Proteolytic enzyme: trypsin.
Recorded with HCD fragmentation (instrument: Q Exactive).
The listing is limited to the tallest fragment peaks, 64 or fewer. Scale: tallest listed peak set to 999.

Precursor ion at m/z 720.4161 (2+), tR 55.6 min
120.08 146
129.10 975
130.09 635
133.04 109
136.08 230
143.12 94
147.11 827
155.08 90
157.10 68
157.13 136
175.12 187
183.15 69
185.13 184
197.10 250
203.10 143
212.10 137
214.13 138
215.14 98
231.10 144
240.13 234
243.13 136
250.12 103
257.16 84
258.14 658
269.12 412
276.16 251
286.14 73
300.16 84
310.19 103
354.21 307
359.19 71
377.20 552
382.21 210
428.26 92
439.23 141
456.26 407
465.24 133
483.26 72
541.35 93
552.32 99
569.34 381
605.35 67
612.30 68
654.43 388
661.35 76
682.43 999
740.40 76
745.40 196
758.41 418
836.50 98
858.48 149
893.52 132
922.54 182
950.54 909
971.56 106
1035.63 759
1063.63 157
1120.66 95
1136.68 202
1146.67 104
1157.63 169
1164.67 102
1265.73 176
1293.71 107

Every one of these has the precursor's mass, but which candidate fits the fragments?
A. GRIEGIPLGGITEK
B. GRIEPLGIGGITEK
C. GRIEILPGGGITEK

Answer: C
Matches (b and y ions) = 11 for A, 11 for B and 15 for C.

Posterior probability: 99%
Peaks accounted for:
| m/z | ion |
|---|---|
| 147.11 | y1 |
| 276.16 | y2 |
| 377.20 | y3 |
| 661.35 | y7 |
| 758.41 | y8 |
| 214.13 | b2 |
| 456.26 | b4 |
| 569.34 | b5 |
| 682.43 | b6 |
| 836.50 | b8 |
| 893.52 | b9 |
| 950.54 | b10 |
| 1063.63 | b11 |
| 1164.67 | b12 |
| 1293.71 | b13 |
| 129.10 | y1-H2O |
| 130.09 | y1-NH3 |
| 258.14 | y2-H2O |
| 359.19 | y3-H2O |
| 740.40 | y8-H2O |
| 197.10 | b2-NH3 |
| 310.19 | b3-NH3 |
| 439.23 | b4-NH3 |
| 552.32 | b5-NH3 |
| 1146.67 | b12-H2O |
| 428.26 | a4 |
| 541.35 | a5 |
| 654.43 | a6 |
| 922.54 | a10 |
| 1035.63 | a11 |
| 1136.68 | a12 |
| 1265.73 | a13 |
| 155.08 | internal PG |
| 203.10 | internal TE-CO |
| 212.10 | internal PGG |
| 215.14 | internal IT |
| 231.10 | internal TE |
| 243.13 | internal IE |
| 269.12 | internal PGGG |
| 382.21 | internal PGGGI |
| 483.26 | internal PGGGIT |